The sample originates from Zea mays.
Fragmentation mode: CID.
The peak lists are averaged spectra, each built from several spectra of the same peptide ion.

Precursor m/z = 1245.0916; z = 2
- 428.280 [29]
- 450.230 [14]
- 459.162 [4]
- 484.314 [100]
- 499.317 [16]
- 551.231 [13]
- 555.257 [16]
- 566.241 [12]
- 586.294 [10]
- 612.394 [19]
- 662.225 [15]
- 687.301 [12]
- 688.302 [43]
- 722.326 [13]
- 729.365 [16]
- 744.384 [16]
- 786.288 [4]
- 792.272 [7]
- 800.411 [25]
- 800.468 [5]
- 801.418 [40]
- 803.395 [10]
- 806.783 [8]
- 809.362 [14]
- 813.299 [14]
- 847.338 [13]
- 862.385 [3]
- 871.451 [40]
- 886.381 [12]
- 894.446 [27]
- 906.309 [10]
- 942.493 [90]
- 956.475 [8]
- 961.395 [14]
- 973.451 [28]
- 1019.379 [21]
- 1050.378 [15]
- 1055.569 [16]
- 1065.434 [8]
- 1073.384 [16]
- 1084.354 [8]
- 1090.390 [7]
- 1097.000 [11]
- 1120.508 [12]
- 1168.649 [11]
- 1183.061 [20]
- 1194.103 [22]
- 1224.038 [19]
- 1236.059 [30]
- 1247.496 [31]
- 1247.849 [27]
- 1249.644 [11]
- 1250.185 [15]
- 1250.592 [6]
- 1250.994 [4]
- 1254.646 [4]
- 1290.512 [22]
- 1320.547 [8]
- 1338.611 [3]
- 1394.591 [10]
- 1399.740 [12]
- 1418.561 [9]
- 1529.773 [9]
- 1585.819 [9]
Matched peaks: 484.314 (y4) | 800.411 (y8) | 871.451 (y9) | 942.493 (y10) | 1055.569 (y11) | 1168.649 (y12) | 1399.740 (y15) | 1585.819 (y17) | 687.301 (b6) | 847.338 (b7) | 961.395 (b9) | 1090.390 (b10) | 555.257 (b5-NH3) | 1073.384 (b10-NH3) | 1236.059 (prec-H2O++)
Sequence: ALNC[Carbamidomethyl]LDC[Carbamidomethyl]GGEGSSLIAAGGSDPVLR
Probability: 90%
Modified residues: carbamidomethylation on C4 and carbamidomethylation on C7
Explained intensity: 37%
Cleavages seen: 11 of 24
Order not shown by the fragments: A1-D6, G11-S13, G18-D21, P22-R25